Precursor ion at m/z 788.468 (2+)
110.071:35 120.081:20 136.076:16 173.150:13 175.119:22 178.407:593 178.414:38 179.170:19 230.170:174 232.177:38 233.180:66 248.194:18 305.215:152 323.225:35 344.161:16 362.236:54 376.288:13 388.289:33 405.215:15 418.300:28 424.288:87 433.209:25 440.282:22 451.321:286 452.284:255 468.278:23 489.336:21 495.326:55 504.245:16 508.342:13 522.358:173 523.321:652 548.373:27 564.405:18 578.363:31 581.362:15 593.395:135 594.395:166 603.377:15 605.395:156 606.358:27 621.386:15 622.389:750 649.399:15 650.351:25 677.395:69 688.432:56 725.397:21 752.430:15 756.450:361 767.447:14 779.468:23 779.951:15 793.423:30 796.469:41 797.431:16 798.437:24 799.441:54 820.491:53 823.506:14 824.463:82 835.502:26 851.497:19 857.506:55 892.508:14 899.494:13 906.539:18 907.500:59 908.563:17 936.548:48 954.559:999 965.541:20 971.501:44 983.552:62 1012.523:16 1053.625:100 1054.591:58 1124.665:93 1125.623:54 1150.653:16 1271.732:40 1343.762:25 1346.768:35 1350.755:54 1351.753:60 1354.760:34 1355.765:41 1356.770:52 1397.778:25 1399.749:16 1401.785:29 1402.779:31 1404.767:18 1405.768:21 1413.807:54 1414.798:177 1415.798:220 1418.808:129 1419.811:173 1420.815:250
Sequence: [TMTpro]-FAVPTYAAK[TMTpro]
Estimated confidence: 90%
Modifications: a TMTpro tag on the N-terminus and a TMTpro tag on K9
Formula: C63[13C]14H120N12[15N]4O18
Explained intensity: 51%
Protein match: Disintegrin and metalloproteinase domain-containing protein 9 (ADAM9, Q13443)
Species: Homo sapiens
Observed mass: 1574.921 Da
Annotated peaks:
120.081  imm. F
136.076  imm. Y
305.215  tag ion
424.288  a1
433.209  internal PTYA
451.321  y1
452.284  b1
495.326  a2
504.245  internal PTYAA
522.358  y2
523.321  b2
593.395  y3
594.395  a3
622.389  b3
779.468  parent-H2O^2+
820.491  b5
857.506  y5
936.548  y6-H2O
954.559  y6
965.541  b6-H2O
983.552  b6
1053.625  y7
1054.591  b7
1124.665  y8
1125.623  b8

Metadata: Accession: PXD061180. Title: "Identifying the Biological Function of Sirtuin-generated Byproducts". Origin (species): Homo sapiens. The sample: strain: HCT116; material: cell lysate; extract: soluble fraction after 48-58 °C heat gradient; multiplexed treatments: water control, O-acetyl-ADP-ribose, ADP-ribose, nicotinamide, NAD, AMP (1 mM each). Protein digestion was performed with trypsin. Fragment spectra were generated by HCD and measured on Orbitrap Fusion Lumos.